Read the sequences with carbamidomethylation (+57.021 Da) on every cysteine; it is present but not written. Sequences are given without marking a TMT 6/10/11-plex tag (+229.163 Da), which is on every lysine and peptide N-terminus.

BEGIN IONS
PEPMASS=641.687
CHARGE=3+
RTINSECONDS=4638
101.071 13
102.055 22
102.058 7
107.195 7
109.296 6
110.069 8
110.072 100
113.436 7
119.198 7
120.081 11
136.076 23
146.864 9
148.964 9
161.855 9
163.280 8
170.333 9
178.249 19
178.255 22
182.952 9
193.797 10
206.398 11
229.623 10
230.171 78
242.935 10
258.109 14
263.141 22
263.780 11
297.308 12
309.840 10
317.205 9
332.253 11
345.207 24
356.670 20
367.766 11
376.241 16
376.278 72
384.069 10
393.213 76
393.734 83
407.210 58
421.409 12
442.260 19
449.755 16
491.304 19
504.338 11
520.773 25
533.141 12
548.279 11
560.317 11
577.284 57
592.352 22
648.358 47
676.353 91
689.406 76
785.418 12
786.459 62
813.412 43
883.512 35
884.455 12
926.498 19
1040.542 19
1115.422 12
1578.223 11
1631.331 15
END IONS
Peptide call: EW(diox)VHLNPPPTDK
ID confidence: 0.90
Bonds covered: 10 of 11 | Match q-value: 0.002 | Measured neutral mass: 1922.039 Da
Annotation:
imm. H	110.072
b3	676.353
y5 2+	393.734
intact tag	230.171
internal-PPPT	393.213
y4	689.406
y1	376.278
y5	786.459
b4 2+	407.210
b2	577.284
a3	648.358
b4	813.412
y6	883.512
b6 2+	520.773
y4 2+	345.207
y3	592.352
imm. E	102.055
y6 2+	442.260
b6	1040.542
b5	926.498
y2	491.304
a4	785.418

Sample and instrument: The sample is from Desulfitobacterium hafniense DCB-2. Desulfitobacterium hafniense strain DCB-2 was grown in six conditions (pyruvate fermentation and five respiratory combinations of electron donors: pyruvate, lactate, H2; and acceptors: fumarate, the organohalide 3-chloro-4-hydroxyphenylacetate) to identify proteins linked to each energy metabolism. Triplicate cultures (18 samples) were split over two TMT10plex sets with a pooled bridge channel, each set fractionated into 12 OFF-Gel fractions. Proteins were proteolysed with trypsin. Spectra were recorded on Orbitrap Fusion Lumos using HCD fragmentation.